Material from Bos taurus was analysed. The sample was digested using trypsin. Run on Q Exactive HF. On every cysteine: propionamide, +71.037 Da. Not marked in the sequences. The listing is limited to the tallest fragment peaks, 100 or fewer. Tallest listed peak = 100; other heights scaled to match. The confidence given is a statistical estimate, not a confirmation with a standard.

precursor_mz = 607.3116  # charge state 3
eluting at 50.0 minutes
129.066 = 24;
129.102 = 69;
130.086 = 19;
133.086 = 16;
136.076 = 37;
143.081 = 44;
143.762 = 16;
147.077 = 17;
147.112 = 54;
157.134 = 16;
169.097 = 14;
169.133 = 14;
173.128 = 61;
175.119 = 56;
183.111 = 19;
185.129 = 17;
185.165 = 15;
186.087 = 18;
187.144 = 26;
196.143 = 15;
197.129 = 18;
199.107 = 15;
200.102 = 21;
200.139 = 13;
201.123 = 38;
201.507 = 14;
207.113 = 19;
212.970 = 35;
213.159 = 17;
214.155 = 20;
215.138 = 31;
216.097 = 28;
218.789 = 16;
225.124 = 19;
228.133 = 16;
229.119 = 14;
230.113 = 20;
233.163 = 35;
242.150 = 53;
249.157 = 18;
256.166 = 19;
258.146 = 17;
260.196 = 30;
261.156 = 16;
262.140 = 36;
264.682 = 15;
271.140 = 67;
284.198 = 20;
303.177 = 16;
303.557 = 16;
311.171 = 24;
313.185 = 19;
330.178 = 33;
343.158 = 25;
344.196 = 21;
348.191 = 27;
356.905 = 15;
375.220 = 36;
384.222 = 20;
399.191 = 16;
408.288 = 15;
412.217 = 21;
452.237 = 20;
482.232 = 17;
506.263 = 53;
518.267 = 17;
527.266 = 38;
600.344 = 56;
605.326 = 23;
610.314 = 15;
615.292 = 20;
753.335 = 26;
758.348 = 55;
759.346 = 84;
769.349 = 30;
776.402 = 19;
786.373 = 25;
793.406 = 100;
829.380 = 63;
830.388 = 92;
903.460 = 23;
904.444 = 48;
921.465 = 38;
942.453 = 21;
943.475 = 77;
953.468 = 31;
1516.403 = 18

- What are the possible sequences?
  * ISQAQSGNIQSTVMLDK (confident, 99%)

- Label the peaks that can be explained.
  147.112 y1 +K, 262.140 y2 +D, 375.220 y3 +L, 506.263 y4 +M, 605.326 y5 +V, 793.406 y7 +ST, 921.465 y8 +Q, 201.123 b2 +IS, 786.373 b8, 129.102 y1-18, 130.086 y1-17, 903.460 y8-18, 904.444 y8-17, 452.237 y8-18^2+, 183.111 b2-18, 311.171 b3-18, 769.349 b8-17, 173.128 a2

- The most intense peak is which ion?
  Peak at m/z 793.406, assigned y7: the last 7 residues (STVMLDK), charge 1+.

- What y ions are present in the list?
  y1, y2, y3, y4, y5, y7 and y8.

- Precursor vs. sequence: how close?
  Taking 607.3121 as the calculated m/z, the error equals -0.9 ppm.